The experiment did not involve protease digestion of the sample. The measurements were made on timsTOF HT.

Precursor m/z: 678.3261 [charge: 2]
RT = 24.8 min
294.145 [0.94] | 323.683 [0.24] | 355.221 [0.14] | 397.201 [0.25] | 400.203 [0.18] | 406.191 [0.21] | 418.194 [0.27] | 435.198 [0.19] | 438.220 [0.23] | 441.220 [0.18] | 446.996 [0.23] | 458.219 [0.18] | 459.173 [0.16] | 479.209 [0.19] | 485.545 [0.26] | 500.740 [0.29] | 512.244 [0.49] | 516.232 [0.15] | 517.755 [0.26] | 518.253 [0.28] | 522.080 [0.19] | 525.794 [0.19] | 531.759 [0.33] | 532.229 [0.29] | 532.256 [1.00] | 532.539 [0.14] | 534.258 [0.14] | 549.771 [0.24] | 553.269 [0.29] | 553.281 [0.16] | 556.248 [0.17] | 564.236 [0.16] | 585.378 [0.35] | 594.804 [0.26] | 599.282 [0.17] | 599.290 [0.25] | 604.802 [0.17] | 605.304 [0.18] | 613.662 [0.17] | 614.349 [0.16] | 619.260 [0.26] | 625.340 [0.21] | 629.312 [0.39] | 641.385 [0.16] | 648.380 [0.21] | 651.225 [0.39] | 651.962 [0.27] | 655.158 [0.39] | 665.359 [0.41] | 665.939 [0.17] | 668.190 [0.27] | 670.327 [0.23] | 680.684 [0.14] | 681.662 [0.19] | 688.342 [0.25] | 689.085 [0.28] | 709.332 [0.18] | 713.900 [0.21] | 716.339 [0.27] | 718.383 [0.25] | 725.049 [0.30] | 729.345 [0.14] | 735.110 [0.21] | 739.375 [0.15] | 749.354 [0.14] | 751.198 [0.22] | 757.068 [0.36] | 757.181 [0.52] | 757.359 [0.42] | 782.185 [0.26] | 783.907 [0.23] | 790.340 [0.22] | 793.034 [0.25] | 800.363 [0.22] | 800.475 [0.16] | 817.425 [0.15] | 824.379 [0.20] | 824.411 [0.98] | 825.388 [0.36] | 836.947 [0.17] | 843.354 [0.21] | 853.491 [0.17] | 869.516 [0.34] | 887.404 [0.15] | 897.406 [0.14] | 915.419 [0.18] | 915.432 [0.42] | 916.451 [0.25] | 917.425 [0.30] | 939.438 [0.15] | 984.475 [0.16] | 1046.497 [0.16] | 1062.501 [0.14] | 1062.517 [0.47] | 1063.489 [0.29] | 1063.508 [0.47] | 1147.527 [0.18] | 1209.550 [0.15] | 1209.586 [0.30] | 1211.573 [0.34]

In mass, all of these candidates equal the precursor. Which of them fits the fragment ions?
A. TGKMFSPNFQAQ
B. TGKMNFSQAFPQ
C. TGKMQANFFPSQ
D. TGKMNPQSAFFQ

D. Count the b and y ions that match: 3 for A, 4 for B, 2 for C and 14 for D.

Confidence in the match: 99%
Fragment matches:
y2 294.145
b4-H2O 400.203
y3 441.220
b9++ 458.219
y4 512.244
b10++ 531.759
b5 532.256
y5 599.282
y10++ 599.290
b6 629.312
y6-H2O 709.332
b7 757.359
y7 824.379
b9 915.432
b10 1062.501
b11 1209.586